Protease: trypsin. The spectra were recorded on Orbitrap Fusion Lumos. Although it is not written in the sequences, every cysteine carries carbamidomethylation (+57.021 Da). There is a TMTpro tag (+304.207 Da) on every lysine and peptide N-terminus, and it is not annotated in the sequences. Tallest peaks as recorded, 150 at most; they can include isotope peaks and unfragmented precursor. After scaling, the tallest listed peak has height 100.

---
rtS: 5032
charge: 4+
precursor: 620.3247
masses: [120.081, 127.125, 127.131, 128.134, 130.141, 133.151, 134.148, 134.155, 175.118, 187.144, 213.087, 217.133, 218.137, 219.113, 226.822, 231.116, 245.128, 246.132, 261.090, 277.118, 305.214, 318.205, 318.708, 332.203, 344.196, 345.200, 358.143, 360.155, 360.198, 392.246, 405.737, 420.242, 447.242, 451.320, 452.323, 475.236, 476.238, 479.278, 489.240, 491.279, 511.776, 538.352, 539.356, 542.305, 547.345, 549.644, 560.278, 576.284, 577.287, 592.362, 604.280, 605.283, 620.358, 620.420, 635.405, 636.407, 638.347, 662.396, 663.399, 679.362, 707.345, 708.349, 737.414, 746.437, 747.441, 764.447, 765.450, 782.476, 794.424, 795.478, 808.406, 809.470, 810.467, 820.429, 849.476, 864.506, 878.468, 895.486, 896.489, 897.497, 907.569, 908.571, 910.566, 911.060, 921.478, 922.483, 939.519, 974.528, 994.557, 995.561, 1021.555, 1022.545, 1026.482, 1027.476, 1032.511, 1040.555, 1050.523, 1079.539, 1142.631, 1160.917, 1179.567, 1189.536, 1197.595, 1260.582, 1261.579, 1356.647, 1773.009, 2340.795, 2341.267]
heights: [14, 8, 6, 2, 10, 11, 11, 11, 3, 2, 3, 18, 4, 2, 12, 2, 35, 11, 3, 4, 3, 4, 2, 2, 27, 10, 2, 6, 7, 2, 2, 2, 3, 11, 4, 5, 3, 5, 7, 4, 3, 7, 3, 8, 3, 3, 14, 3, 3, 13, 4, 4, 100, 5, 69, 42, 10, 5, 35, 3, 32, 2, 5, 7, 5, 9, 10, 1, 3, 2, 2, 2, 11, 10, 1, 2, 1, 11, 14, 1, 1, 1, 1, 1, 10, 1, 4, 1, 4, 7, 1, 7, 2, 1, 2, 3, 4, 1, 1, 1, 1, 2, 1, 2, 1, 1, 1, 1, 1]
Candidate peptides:
* DAFVGPTLIAYSMEHPGAAAR (probable, 90%)
PTMs: only the fixed ones; Molecular formula: C105[13C]7H173N27[15N]2O32S; Backbone bonds with an ion: 11 of 20; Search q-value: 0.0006; Measured neutral mass: 2477.270 Da
Ion assignments: Imm-F (120.081), reporter ion (127.125), reporter ion (127.131), reporter ion (128.134), reporter ion (130.141), reporter ion (133.151), reporter ion (134.148), reporter ion (134.155), y1 (175.118), cleaved tag (305.214), a1 (392.246), b1 (420.242), b2 (491.279), y6 (542.305), b3 (638.347), y7 (679.362), b4 (737.414), y8 (808.406), b7-H2O (974.528), y10 (1026.482), y10 13C (1027.476), y11 (1189.536), y12 (1260.582), y12 13C (1261.579), y13-NH3 (1356.647)
Looks chimeric with: SSLAFETLFAEGQR (3+, m/z 620.67): y3 (360.198), b2 (479.278), y4 (489.240), y5 (560.278), b3 (592.362), b4 (663.399), y6 (707.345), b5 (810.467), y7 (820.429), y8 (921.478), b7 (1040.555), y9 (1050.523), y10 (1197.595)